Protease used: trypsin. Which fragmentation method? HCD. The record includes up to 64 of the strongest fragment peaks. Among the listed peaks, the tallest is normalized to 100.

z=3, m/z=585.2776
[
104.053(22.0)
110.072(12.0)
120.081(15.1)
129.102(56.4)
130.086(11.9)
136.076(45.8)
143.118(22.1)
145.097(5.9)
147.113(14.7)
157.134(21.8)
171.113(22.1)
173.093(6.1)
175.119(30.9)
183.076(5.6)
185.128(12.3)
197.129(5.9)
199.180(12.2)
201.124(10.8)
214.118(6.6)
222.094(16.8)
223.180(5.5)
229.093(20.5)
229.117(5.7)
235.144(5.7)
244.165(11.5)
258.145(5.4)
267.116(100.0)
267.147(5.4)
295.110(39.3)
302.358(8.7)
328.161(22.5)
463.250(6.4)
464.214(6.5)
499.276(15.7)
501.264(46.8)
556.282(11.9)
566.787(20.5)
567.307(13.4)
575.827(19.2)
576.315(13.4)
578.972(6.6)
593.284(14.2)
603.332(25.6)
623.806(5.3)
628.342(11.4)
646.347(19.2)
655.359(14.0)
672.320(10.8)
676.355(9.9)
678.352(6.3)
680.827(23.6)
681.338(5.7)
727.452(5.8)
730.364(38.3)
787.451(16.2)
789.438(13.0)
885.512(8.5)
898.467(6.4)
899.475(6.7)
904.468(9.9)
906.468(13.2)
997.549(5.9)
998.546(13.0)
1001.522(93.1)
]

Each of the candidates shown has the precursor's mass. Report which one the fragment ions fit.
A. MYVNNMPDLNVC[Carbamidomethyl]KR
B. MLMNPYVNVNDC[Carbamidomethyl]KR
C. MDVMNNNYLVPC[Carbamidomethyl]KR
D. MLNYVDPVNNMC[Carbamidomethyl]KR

MYVNNMPDLNVC[Carbamidomethyl]KR (A). Matched ions (b and y): 12 for A, 2 for B, 2 for C and 2 for D.

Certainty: 99%
Explained peaks: y1 at 175.12 | y3 at 463.25 | y5 at 676.36 | y6 at 789.44 | y7 at 904.47 | y8 at 1001.52 | y8++ at 501.26 | y9++ at 566.79 | y10++ at 623.81 | y11++ at 680.83 | y12++ at 730.36 | b2 at 295.11 | y11-NH3++ at 672.32 | a2 at 267.12 | int DL-CO at 201.12 | int VN at 214.12 | int NN at 229.09 | int DL at 229.12 | int VNN at 328.16 | immonium M at 104.05 | immonium Y at 136.08